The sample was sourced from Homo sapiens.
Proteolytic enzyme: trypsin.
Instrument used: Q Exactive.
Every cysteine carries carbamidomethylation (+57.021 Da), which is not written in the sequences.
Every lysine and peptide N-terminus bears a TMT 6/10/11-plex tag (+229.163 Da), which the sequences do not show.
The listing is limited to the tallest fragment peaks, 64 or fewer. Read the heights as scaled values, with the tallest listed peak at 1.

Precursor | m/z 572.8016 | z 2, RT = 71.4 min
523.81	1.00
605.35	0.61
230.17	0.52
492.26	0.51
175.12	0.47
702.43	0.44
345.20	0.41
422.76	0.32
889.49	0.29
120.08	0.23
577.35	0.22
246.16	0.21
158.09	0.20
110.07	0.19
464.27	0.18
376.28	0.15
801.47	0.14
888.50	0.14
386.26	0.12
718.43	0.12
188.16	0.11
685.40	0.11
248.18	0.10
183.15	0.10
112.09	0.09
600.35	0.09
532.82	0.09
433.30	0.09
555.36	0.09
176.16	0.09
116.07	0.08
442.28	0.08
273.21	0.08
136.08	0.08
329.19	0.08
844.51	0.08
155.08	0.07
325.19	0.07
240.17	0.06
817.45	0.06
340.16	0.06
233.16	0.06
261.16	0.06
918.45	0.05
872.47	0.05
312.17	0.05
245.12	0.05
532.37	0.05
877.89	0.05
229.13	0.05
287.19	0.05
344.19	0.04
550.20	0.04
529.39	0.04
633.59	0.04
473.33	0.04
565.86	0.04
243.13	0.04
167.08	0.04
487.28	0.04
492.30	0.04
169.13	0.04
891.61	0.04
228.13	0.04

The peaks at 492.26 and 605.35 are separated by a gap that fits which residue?
Spacing 113.09 -> leucine or isoleucine (L/I), residue mass 113.08.

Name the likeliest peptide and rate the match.
  DFLLT[Phospho]AR: confident, 99%

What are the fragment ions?
175.12 y1 | 246.16 y2 | 345.20 b1 | 492.26 b2 | 605.35 b3 | 718.43 b4 | 158.09 y1-NH3 | 229.13 y2-NH3 | 329.19 y3-H3PO4 | 442.28 y4-H3PO4 | 555.36 y5-H3PO4 | 702.43 y6-H3PO4 | 801.47 b5-H3PO4 | 464.27 a2 | 577.35 a3 | 523.81 precursor-H3PO4++ | 233.16 int(FL-CO) | 261.16 int(FL) | 112.09 immonium R-NH3 | 120.08 immonium F | 230.17 whole tag

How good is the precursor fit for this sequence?
The calculated m/z is 572.8019, so the error is -0.5 ppm.

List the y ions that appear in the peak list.
y1 and y2.